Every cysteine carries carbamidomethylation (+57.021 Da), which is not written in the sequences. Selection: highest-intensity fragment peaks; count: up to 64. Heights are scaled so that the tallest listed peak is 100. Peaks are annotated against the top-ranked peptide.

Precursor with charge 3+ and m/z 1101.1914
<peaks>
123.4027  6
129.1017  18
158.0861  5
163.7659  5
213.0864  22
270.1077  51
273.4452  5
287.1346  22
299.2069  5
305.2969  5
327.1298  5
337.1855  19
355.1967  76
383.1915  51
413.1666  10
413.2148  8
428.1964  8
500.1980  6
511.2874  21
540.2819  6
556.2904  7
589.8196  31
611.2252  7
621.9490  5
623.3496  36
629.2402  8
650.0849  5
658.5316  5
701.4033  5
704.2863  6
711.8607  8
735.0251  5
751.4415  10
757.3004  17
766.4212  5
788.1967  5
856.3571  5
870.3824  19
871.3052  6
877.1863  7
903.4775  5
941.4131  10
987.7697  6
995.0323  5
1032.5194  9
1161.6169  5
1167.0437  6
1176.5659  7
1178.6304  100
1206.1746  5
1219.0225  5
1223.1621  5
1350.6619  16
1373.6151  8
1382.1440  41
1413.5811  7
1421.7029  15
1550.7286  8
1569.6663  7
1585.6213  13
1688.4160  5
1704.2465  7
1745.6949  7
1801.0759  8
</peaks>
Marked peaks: 129.1017: a2, 270.1077: internal PN(deam)G, 327.1298: internal GDPG, 383.1915: internal PN(deam)GI, 413.1666: internal PAED, 413.2148: y3, 428.1964: internal PGCL, 500.1980: internal PAEDS, 556.2904: internal PGCLK, 589.8196: y10(2+), 623.3496: y5, 629.2402: internal PAEDSE, 751.4415: y6, 1161.6169: y10-NH3, 1178.6304: y10, 1373.6151: y26-NH3(2+), 1382.1440: y26(2+), 1421.7029: y13
Candidates:
1. GVPN(deam)GIPAEDSEQLASGQEAGDPGCLKPLHEK, uncertain, 60%
Precursor neutral mass: 3300.552 Da

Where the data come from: The sample was sourced from Homo sapiens. Digestion enzyme: trypsin. The technique used to fragment the peptides was HCD.